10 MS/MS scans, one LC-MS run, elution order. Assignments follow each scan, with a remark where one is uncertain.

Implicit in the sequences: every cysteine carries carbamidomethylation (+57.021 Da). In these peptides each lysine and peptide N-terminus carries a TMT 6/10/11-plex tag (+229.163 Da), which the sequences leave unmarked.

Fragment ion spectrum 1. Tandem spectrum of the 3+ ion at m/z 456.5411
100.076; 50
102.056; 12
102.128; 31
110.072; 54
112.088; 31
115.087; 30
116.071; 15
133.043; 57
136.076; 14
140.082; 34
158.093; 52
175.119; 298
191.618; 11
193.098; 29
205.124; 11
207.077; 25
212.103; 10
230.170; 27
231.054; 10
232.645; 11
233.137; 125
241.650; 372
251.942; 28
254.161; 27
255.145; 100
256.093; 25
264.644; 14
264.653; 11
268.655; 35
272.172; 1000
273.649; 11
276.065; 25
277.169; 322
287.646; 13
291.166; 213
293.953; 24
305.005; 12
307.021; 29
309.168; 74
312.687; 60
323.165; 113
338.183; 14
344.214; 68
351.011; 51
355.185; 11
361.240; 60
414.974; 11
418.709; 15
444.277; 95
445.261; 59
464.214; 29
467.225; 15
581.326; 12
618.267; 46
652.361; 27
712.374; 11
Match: unidentified

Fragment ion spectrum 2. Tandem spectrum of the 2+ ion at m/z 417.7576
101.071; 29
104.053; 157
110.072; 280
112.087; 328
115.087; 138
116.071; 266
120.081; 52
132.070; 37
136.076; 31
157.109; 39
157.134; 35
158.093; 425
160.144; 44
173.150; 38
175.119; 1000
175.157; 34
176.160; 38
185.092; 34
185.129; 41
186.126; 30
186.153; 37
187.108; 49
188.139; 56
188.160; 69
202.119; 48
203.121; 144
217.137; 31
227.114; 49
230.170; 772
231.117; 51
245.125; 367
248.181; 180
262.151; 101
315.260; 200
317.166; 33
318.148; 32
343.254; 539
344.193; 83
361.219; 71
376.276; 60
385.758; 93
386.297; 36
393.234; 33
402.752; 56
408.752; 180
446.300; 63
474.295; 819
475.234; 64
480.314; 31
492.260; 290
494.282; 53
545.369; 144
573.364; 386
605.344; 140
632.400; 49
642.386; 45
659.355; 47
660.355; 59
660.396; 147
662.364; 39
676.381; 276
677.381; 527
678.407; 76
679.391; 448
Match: not identified

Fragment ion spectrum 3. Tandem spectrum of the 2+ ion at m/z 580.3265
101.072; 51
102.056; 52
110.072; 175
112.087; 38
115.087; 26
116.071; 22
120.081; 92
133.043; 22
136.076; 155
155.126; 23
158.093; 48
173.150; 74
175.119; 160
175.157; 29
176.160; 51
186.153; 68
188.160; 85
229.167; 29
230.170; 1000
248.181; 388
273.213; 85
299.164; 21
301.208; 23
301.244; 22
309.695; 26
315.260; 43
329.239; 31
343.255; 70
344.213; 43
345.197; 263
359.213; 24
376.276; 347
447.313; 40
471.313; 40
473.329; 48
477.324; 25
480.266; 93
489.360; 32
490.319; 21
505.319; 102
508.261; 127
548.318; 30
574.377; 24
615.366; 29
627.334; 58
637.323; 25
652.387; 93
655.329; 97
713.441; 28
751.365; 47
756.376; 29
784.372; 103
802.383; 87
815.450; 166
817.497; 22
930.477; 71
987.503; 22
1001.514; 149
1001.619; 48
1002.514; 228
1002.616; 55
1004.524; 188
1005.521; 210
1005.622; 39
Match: not identified

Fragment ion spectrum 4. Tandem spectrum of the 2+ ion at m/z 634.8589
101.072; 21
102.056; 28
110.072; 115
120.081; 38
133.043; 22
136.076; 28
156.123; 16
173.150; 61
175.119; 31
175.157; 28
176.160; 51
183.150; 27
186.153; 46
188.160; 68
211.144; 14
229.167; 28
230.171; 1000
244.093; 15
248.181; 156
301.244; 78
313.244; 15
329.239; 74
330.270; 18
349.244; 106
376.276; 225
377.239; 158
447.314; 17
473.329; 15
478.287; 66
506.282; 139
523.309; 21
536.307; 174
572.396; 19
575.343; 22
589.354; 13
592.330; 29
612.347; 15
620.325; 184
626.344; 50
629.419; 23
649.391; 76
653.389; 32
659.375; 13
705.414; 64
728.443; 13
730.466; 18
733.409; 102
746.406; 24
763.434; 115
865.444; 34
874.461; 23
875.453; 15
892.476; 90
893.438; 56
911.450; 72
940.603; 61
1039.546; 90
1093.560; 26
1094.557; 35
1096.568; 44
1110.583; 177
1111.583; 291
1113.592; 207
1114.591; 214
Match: no peptide assigned

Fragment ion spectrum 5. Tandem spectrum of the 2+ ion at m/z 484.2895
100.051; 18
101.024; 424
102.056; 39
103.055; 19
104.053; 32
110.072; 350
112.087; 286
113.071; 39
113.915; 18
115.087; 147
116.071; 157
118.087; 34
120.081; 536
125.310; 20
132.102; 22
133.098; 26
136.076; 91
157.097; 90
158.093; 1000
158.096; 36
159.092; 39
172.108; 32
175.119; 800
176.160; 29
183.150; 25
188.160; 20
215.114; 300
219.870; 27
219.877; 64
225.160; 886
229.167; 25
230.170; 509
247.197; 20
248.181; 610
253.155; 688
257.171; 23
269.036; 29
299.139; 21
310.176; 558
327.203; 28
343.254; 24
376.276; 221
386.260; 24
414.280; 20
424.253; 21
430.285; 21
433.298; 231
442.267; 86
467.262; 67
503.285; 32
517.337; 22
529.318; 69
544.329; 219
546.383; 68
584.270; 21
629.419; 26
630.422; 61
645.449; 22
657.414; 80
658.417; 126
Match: no reliable match

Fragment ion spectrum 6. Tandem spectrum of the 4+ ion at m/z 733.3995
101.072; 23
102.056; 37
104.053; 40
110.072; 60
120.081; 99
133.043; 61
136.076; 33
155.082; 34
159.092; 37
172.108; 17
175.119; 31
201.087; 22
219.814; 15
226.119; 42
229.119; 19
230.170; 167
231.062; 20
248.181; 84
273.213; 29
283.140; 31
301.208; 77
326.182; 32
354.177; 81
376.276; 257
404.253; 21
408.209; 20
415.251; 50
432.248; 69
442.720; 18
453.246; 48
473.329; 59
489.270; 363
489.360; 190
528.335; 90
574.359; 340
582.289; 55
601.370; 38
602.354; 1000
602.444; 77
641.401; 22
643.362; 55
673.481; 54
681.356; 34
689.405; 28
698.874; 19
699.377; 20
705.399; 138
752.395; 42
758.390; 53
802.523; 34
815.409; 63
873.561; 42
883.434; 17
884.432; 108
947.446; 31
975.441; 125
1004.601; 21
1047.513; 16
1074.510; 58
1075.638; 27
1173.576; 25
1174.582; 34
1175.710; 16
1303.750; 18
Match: unknown

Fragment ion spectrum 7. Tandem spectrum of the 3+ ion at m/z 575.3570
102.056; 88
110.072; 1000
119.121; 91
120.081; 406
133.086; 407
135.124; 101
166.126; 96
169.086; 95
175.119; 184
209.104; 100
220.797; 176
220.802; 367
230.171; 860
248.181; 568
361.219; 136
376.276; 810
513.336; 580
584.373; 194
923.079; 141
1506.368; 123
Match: unknown

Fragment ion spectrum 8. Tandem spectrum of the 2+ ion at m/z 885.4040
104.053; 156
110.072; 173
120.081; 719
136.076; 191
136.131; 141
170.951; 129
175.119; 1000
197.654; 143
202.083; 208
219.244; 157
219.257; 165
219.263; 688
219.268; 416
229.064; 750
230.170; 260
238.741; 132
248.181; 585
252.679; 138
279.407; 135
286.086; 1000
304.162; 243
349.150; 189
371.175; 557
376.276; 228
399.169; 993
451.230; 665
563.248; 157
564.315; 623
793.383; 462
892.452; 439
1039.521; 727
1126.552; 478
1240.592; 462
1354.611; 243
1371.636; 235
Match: no confident match

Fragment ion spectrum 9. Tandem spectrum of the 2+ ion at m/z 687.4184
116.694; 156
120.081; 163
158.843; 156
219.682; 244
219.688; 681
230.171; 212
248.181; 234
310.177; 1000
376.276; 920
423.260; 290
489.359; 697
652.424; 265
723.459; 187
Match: RHSLSSTK
Assignment confidence: 0.75
Matched peaks: {"whole tag": 230.171, "y1": 376.276, "b4": 723.459}

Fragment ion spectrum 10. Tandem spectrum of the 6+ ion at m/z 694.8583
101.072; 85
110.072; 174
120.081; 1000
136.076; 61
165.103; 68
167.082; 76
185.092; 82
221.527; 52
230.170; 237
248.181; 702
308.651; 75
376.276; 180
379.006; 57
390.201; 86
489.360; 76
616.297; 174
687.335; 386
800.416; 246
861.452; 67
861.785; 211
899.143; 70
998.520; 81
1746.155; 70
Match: none found

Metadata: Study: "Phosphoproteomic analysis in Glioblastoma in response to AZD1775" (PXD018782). Taxonomy: Homo sapiens. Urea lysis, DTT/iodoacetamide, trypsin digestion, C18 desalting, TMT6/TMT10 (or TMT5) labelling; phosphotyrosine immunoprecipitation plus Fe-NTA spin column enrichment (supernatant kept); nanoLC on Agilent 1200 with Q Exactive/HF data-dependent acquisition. Protein cleavage by trypsin. Fragment ions were generated by HCD.